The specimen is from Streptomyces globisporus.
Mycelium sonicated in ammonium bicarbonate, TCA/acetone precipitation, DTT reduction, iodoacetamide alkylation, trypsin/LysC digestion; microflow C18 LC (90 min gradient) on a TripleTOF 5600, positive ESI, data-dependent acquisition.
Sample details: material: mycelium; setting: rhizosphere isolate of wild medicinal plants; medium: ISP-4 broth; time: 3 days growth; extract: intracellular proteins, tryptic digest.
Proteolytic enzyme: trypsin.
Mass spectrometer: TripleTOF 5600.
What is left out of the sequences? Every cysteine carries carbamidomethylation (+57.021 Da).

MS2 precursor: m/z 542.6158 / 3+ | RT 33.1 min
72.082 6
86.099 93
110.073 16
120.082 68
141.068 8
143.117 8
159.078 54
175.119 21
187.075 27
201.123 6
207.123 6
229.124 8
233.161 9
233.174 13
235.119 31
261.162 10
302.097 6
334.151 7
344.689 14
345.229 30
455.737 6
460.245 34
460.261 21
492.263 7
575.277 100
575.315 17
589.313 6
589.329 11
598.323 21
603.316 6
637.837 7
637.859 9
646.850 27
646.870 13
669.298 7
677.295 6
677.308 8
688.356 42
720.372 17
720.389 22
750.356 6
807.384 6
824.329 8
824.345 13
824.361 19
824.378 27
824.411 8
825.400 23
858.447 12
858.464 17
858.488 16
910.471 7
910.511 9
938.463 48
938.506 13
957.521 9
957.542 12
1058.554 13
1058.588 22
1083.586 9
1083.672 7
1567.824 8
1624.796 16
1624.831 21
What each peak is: 175.119 = y1, 345.229 = y3, 460.245 = y4, 575.277 = y5, 688.356 = y6, 344.689 = y6²⁺, 858.464 = y8, 957.542 = y9, 1058.588 = y10, 598.323 = y11²⁺, 646.850 = y12²⁺, 720.389 = y13²⁺, 187.075 = b2, 669.298 = b6, 825.400 = b8, 938.463 = b9, 589.313 = y11-H2O²⁺, 637.837 = y12-H2O²⁺, 750.356 = b7-H2O, 807.384 = b8-H2O, 159.078 = a2, 201.123 = internal-TV, 207.123 = internal-PH-CO, 235.119 = internal-PH, 302.097 = internal-DDA, 72.082 = imm V, 86.099 = imm L/I, 110.073 = imm H, 120.082 = imm F
Suggested sequence: DAFPHTVGLLDDAVR
Match confidence: 0.99
Lower-ranked matches: none found
Elemental formula: C72H112N20O23
Explained intensity: 66%
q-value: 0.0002
Observed mass: 1624.826 Da